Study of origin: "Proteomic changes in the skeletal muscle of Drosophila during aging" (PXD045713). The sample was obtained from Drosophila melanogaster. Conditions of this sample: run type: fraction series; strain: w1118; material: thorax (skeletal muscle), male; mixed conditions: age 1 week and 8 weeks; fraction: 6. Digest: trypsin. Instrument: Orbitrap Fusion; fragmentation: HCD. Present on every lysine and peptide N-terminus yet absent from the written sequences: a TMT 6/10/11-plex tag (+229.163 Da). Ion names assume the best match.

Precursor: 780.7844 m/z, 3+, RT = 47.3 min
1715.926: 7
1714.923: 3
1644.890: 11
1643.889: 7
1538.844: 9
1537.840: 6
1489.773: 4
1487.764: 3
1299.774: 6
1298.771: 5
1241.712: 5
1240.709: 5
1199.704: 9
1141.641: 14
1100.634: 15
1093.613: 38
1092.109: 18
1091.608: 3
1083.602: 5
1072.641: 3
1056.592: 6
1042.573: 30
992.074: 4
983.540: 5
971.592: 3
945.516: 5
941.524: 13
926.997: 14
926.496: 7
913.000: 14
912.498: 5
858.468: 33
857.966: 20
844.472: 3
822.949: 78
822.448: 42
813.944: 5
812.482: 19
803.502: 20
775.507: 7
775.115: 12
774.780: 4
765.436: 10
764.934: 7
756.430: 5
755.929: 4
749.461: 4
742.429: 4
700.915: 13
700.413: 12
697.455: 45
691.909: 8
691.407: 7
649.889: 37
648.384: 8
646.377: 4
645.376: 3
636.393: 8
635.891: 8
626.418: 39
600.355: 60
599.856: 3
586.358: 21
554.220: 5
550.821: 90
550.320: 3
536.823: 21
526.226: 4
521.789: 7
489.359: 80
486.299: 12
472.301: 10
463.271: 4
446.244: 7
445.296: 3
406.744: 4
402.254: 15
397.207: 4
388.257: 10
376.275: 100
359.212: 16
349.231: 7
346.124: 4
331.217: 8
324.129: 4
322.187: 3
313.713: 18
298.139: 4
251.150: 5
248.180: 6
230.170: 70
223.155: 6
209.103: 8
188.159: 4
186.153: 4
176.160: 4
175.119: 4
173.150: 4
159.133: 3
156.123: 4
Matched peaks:
209.103 AH internal
223.155 HI-CO internal
230.170 tag ion
251.150 HI internal
298.139 PAE internal
313.713 y(3)++
322.187 AHI internal
324.129 DAH internal
331.217 a(1)
346.124 TED internal
349.231 y(4)++
359.212 b(1)
376.275 y(1)
397.207 PAEV internal
402.254 b(3)++
406.744 y(5)++
445.296 SK internal
446.244 b(2)
486.299 b(5)++
489.359 y(2)
521.789 y(7)++
550.821 b(6)++
600.355 b(7)++
626.418 y(3)
649.889 b(8)++
691.407 b(9)-H2O++
691.909 b(9)-H2O++ M+1
697.455 y(4)
700.413 b(9)++
700.915 b(9)++ M+1
755.929 b(10)-H2O++
756.430 b(10)-H2O++ M+1
764.934 b(10)++
765.436 b(10)++ M+1
774.780 parent-H2O+++
775.115 parent-NH3+++
775.507 a(3)
803.502 b(3)
812.482 y(5)
822.448 b(11)++
822.949 b(11)++ M+1
857.966 b(12)++
858.468 b(12)++ M+1
926.496 b(13)++
926.997 b(13)++ M+1
941.524 y(6)
971.592 b(5)
1042.573 y(7)
1072.641 a(6)
1083.602 b(6)-NH3
1100.634 b(6)
1141.641 y(8)
1199.704 b(7)
1240.709 y(9)
1241.712 y(9) M+1
1298.771 b(8)
1299.774 b(8) M+1
1537.840 y(12)
1538.844 y(12) M+1
1643.889 b(11)
1644.890 b(11) M+1
1714.923 b(12)
Best match: ESKPAEVVTEDAHIK
Posterior probability: 99%
Mass error: +0.4 ppm | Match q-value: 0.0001 | Protein: Titin (sls, Q9I7U4) | Measured neutral mass: 2339.331 Da | Residues whose order the peaks leave open: P4-A5